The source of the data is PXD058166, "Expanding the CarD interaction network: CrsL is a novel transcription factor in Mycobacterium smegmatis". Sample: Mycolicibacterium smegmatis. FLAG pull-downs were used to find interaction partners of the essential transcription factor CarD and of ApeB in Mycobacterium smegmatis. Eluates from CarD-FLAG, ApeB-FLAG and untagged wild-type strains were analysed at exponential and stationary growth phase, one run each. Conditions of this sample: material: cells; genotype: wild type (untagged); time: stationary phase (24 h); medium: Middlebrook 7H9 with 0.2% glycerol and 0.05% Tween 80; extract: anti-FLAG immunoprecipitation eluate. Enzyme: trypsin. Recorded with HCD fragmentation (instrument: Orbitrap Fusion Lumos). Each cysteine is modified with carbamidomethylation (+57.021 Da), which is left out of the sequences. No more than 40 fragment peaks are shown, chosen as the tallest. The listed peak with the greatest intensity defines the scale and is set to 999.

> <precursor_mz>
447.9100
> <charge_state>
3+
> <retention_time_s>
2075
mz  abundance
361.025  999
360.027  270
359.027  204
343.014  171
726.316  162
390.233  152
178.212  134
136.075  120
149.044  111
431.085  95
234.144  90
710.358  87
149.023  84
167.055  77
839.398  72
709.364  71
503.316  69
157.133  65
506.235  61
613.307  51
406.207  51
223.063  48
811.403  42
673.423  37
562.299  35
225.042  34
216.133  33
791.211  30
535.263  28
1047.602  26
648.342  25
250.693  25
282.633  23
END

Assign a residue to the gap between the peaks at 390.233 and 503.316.
They sit 113.083 apart, and that matches leucine or isoleucine (L/I) (residue mass 113.084).

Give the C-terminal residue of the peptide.
Lysine [K].

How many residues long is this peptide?
It contains 12 residues.

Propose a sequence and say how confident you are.
ARDYYGLLGVSK
Confidence in the match: 0.99

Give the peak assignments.
- y(2), 234.14
- y(4), 390.23
- y(5), 503.32
- y(7), 673.42
- b(4), 506.24
- b(6), 726.32
- b(7), 839.40
- y(2)-H2O, 216.13
- a(7), 811.40
- immonium Y, 136.08